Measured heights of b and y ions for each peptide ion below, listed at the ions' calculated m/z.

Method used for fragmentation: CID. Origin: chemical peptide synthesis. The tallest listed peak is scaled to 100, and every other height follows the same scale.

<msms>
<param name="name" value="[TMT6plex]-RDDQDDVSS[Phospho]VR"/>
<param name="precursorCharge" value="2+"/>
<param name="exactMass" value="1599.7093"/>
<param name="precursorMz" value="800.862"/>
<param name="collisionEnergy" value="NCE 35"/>
<mz_array>274.187 314.147 371.660 386.271 429.174 430.209 441.186 487.722 493.203 501.298 528.218 537.257 550.716 580.773 608.230 616.325 627.286 664.272 713.806 742.313 744.384 857.340 859.411 974.438 985.399 1073.506 1100.426 1215.453</mz_array>
<intensity_array>7 1 2 6 1 4 4 3 2 12 3 4 3 2 6 31 20 1 7 100 21 2 39 29 4 4 10 2</intensity_array>
<annotation>"y2" "y5²⁺" "y6²⁺" "b1" "y7²⁺" "b5²⁺" "y3" "b6²⁺" "y8²⁺" "b2" "y4" "b7²⁺" "y9²⁺" "b8²⁺" "y10²⁺" "b3" "y5" "b9²⁺" "b10²⁺" "y6" "b4" "y7" "b5" "b6" "y8" "b7" "y9" "y10"</annotation>
</msms>

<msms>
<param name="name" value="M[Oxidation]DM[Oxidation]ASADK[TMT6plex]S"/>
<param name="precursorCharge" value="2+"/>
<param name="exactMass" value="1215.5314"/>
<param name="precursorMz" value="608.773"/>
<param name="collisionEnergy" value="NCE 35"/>
<mz_array>263.070 410.105 463.308 477.742 481.142 535.255 556.252 568.174 578.335 639.211 649.372 736.404 754.238 807.441 954.476</mz_array>
<intensity_array>4 11 17 5 15 3 100 17 43 7 20 31 7 15 4</intensity_array>
<annotation>"b2" "b3" "y2" "y7²⁺" "b4" "y8²⁺" "b8²⁺" "b5" "y3" "b6" "y4" "y5" "b7" "y6" "y7"</annotation>
</msms>

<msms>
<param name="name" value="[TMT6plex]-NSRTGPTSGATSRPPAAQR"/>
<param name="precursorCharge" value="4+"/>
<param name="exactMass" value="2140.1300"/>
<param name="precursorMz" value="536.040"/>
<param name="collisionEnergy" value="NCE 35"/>
<mz_array>175.119 271.656 294.177 303.178 320.182 328.518 344.213 373.211 374.215 431.245 441.749 445.252 466.248 472.262 485.255 492.273 501.601 515.778 518.938 527.791 542.305 544.288 556.302 566.302 570.971 579.807 589.982 599.818 613.661 630.331 639.357 650.342 656.347 673.847 698.868 727.379 751.897 777.903 919.987</mz_array>
<intensity_array>4 3 6 2 13 1 3 2 3 3 3 4 4 2 1 25 100 4 2 7 11 6 18 2 4 15 15 17 15 16 58 9 78 13 6 7 4 5 1</intensity_array>
<annotation>"y1" "y5²⁺" "b3²⁺" "y2" "y6²⁺" "y9³⁺" "b1" "b5²⁺" "y3" "b2" "y8²⁺" "y4" "y14³⁺" "b7²⁺" "y15³⁺" "y9²⁺" "b13³⁺" "b8²⁺" "y16³⁺" "y10²⁺" "y5" "b9²⁺" "y11²⁺" "b15³⁺" "y17³⁺" "b10²⁺" "b16³⁺" "y12²⁺" "b17³⁺" "b11²⁺" "y6" "y13²⁺" "b18³⁺" "b12²⁺" "y14²⁺" "y15²⁺" "b13²⁺" "y16²⁺" "b17²⁺"</annotation>
</msms>

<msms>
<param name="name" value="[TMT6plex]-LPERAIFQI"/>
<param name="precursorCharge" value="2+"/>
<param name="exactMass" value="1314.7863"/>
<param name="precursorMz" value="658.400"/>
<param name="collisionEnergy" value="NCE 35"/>
<mz_array>343.254 363.229 398.748 407.229 455.290 528.824 569.350 592.853 725.451 747.451 796.488 876.494 909.572 973.547 1056.640</mz_array>
<intensity_array>48 5 4 2 6 14 24 60 2 13 1 1 6 100 7</intensity_array>
<annotation>"b1" "b4²⁺" "b5²⁺" "y3" "b6²⁺" "b7²⁺" "b3" "b8²⁺" "b4" "y6" "b5" "y7" "b6" "y8" "b7"</annotation>
</msms>

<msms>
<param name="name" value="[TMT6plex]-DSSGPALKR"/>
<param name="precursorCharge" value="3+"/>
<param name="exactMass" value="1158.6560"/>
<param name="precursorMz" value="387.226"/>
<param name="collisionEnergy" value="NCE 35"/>
<mz_array>175.119 208.653 244.171 292.698 303.214 321.208 345.197 364.724 408.240 416.298 432.229 487.335 493.279 519.261 576.283 584.388 641.409 744.373 857.457</mz_array>
<intensity_array>55 4 3 100 35 49 27 17 18 56 9 61 18 20 96 21 4 10 3</intensity_array>
<annotation>"y1" "y3²⁺" "y4²⁺" "y5²⁺" "y2" "y6²⁺" "b1" "y7²⁺" "y8²⁺" "y3" "b2" "y4" "b8²⁺" "b3" "b4" "y5" "y6" "b6" "b7"</annotation>
</msms>

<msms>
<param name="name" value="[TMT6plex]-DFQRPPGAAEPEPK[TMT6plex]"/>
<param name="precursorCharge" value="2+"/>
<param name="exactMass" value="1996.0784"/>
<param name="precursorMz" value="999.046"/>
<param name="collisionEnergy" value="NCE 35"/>
<mz_array>345.197 376.276 473.328 492.266 585.317 602.371 611.337 620.324 649.838 689.388 698.365 699.424 753.417 762.886 776.425 811.412 826.952 828.466 899.504 970.531 1027.552 1098.589 1124.615 1169.626 1221.668 1298.669 1377.769 1395.722 1524.764 1652.896</mz_array>
<intensity_array>4 4 53 2 1 2 2 4 3 3 3 38 1 10 17 3 100 5 3 3 5 2 3 5 27 39 2 1 34 3</intensity_array>
<annotation>"b1" "y1" "y2" "b2" "b9²⁺" "y3" "y10²⁺" "b3" "b10²⁺" "y11²⁺" "b11²⁺" "y4" "y12²⁺" "b12²⁺" "b4" "b13²⁺" "y13²⁺" "y5" "y6" "b6" "b7" "b8" "y9" "b9" "y10" "b10" "y11" "b11" "b12" "y13"</annotation>
</msms>

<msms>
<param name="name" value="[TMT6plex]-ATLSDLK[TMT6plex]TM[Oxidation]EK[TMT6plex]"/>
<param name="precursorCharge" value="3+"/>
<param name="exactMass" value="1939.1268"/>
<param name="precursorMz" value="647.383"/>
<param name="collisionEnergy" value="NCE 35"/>
<mz_array>376.276 594.374 612.375 717.398 718.415 782.936 820.471</mz_array>
<intensity_array>10 30 100 80 30 10 10</intensity_array>
<annotation>"y1" "b7²⁺" "y6²⁺" "b5" "b9²⁺" "b10²⁺" "y10²⁺"</annotation>
</msms>

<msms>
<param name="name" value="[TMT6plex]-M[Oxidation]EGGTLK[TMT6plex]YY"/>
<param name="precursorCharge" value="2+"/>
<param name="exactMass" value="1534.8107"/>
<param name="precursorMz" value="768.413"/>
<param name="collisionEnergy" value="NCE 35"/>
<mz_array>345.145 377.206 458.771 487.281 506.248 563.270 580.313 596.344 620.291 677.876 702.402 721.339 815.486 834.423 916.534 973.556 1030.577 1159.620</mz_array>
<intensity_array>7 13 4 1 31 4 1 98 6 87 34 7 25 13 10 18 100 43</intensity_array>
<annotation>"y2" "b1" "y5²⁺" "y6²⁺" "b2" "b3" "y8²⁺" "b7²⁺" "b4" "b8²⁺" "y3" "b5" "y4" "b6" "y5" "y6" "y7" "y8"</annotation>
</msms>

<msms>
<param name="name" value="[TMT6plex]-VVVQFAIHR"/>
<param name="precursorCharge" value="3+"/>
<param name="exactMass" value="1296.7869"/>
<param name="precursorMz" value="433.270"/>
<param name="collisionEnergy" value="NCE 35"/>
<mz_array>156.593 175.119 213.135 248.653 312.178 322.187 329.239 386.217 425.262 428.307 485.285 496.299 527.375 562.345 643.367 655.434 771.426 802.502 873.540 986.624</mz_array>
<intensity_array>2 18 9 18 39 37 26 11 72 37 1 86 91 27 98 100 7 11 8 4</intensity_array>
<annotation>"y2²⁺" "y1" "y3²⁺" "y4²⁺" "y2" "y5²⁺" "b1" "y6²⁺" "y3" "b2" "y8²⁺" "y4" "b3" "b8²⁺" "y5" "b4" "y6" "b5" "b6" "b7"</annotation>
</msms>

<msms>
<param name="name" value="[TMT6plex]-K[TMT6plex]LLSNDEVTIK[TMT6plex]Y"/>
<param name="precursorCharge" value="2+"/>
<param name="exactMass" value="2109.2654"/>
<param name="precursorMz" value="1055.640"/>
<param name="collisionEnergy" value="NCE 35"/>
<mz_array>539.339 548.808 565.353 587.428 605.829 629.874 649.346 652.423 679.408 700.512 729.932 753.471 762.430 786.474 813.596 852.539 900.628 965.103 981.582 1014.671 1096.609 1129.698 1210.652 1258.741 1297.684 1357.809 1410.768 1458.857 1523.852 1571.941</mz_array>
<intensity_array>16 1 4 52 1 4 2 5 6 30 7 10 3 9 11 30 10 100 28 19 4 30 5 9 12 12 10 5 11 8</intensity_array>
<annotation>"y2" "y7²⁺" "b6²⁺" "b1" "y8²⁺" "b7²⁺" "y9²⁺" "y3" "b8²⁺" "b2" "b9²⁺" "y4" "y11²⁺" "b10²⁺" "b3" "y5" "b4" "b11²⁺" "y6" "b5" "y7" "b6" "y8" "b7" "y9" "b8" "y10" "b9" "y11" "b10"</annotation>
</msms>

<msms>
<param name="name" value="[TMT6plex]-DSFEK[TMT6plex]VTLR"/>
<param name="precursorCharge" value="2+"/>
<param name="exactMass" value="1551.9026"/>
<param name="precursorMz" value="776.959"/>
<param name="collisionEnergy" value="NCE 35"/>
<mz_array>345.197 389.251 423.292 432.229 488.319 533.303 561.348 579.298 582.837 604.864 633.361 689.903 708.340 845.577 974.620 1065.598 1121.688 1164.667 1208.720 1265.714 1378.798</mz_array>
<intensity_array>7 2 5 2 3 2 2 2 5 100 7 12 11 13 3 2 3 3 9 2 8</intensity_array>
<annotation>"b1" "y3" "y5²⁺" "b2" "y4" "b5²⁺" "y7²⁺" "b3" "b6²⁺" "y8²⁺" "b7²⁺" "b8²⁺" "b4" "y5" "y6" "b5" "y7" "b6" "y8" "b7" "b8"</annotation>
</msms>

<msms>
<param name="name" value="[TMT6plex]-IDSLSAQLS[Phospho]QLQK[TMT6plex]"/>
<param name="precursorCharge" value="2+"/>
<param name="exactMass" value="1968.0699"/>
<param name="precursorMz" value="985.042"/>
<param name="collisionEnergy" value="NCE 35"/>
<mz_array>343.254 376.276 458.281 504.334 513.283 545.313 577.313 612.831 617.418 656.347 658.397 712.889 745.477 756.405 813.919 816.466 912.475 944.525 1025.559 1057.609 1153.618 1224.655 1311.687 1352.666 1424.771 1465.750 1511.803 1593.809 1626.830</mz_array>
<intensity_array>10 47 68 15 3 13 1 9 13 2 24 5 54 12 10 22 23 100 6 30 3 11 13 3 3 6 24 13 4</intensity_array>
<annotation>"b1" "y1" "b2" "y2" "y6²⁺" "b3" "y7²⁺" "y8²⁺" "y3" "y9²⁺" "b4" "y10²⁺" "y4" "y11²⁺" "y12²⁺" "b6" "y5" "b7" "y6" "b8" "y7" "y8" "y9" "b10" "y10" "b11" "y11" "b12" "y12"</annotation>
</msms>

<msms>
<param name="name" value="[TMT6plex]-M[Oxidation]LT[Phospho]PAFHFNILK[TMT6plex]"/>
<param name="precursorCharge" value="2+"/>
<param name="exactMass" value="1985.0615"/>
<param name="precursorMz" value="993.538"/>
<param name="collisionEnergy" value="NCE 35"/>
<mz_array>376.276 377.206 489.360 490.290 562.264 574.345 602.444 635.798 658.390 671.304 692.820 716.487 748.897 768.356 805.904 839.394 863.555 1000.614 1123.521 1147.682 1218.720 1270.589 1315.772 1496.786 1497.716 1609.870 1610.800</mz_array>
<intensity_array>14 9 6 5 1 7 1 3 6 1 3 8 9 3 100 5 14 5 2 6 2 3 58 1 3 5 3</intensity_array>
<annotation>"y1" "b1" "y2" "b2" "b7²⁺" "y7²⁺" "y3" "b8²⁺" "y9²⁺" "b3" "b9²⁺" "y4" "y10²⁺" "b4" "b11²⁺" "b5" "y5" "y6" "b7" "y7" "y8" "b8" "y9" "y10" "b10" "y11" "b11"</annotation>
</msms>